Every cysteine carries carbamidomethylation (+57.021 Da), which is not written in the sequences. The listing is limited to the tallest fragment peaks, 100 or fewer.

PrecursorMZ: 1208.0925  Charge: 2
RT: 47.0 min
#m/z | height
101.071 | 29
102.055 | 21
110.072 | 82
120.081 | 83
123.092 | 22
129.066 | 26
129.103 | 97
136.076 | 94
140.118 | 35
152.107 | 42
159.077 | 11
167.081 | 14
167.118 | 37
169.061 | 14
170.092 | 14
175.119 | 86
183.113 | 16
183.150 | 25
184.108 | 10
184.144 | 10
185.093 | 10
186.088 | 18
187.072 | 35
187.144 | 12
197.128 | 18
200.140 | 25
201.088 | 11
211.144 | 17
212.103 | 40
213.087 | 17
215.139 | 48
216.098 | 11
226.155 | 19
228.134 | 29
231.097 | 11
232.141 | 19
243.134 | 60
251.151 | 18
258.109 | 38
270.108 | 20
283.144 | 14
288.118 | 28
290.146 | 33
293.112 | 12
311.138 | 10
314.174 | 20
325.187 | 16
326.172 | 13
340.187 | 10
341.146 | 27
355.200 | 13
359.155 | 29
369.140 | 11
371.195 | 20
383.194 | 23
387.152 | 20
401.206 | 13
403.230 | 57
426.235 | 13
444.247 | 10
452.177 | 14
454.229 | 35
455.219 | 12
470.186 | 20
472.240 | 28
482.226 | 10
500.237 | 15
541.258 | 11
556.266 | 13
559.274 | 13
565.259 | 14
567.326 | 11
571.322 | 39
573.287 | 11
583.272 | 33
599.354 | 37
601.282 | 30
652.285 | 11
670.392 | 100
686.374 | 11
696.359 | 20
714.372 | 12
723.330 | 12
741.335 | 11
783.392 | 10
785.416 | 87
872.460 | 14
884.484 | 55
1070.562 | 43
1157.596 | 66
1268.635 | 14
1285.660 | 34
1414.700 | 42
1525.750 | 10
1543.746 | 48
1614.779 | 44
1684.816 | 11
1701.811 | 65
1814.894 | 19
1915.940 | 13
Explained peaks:
m/z 175.119: y1
m/z 290.146: y2
m/z 403.230: y3
m/z 599.354: y4
m/z 670.392: y5
m/z 785.416: y6
m/z 884.484: y7
m/z 1070.562: y8
m/z 1157.596: y9
m/z 1285.660: y10
m/z 1414.700: y11
m/z 1543.746: y12
m/z 1614.779: y13
m/z 1701.811: y14
m/z 1814.894: y15
m/z 1915.940: y16
m/z 243.134: b2
m/z 314.174: b3
m/z 371.195: b4
m/z 500.237: b5
m/z 601.282: b6
m/z 714.372: b7
m/z 1268.635: y10-NH3
m/z 482.226: b5-H2O
m/z 583.272: b6-H2O
m/z 696.359: b7-H2O
m/z 783.392: b8-H2O
m/z 215.139: a2
m/z 472.240: a5
m/z 573.287: a6
m/z 686.374: a7
m/z 129.066: int(AG)
m/z 159.077: int(SA)
m/z 169.061: int(GE-H2O)
m/z 187.072: int(GE)
m/z 201.088: int(EA)
m/z 213.087: int(ET-H2O)
m/z 216.098: int(QS)
m/z 231.097: int(ET)
m/z 258.109: int(EQ)
m/z 270.108: int(GET-H2O)
m/z 288.118: int(GET)
m/z 359.155: int(AGET)
m/z 369.140: int(EEQ-H2O)
m/z 383.194: int(DAK(cr))
m/z 387.152: int(EEQ)
m/z 401.206: int(GETL)
m/z 101.071: imm Q
m/z 102.055: imm E
Matches: {"LEAGETLSAEEQSWVDAK(cr)LDR": 0.99}
Modified residues: crotonylation on K18 | Formula: C104H163N27O39 | Mass error: +4.3 ppm | Bonds covered: 19 of 20 | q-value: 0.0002 | Protein match: Der GTPase-activating protein YihI (yihI, Q8X8G9) | Location: 114-134 | Organism: Escherichia coli | Observed mass: 2414.170 Da | Order taken from the database: L1-E2

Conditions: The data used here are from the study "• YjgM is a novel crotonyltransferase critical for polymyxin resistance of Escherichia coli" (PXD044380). The sample was obtained from Escherichia coli. Sample details: material: whole-cell protein; genotype: wild type; extract: crotonyl-lysine peptide enrichment. The peptides come from proteins digested with trypsin. MS instrument: Q Exactive | fragmentation: HCD.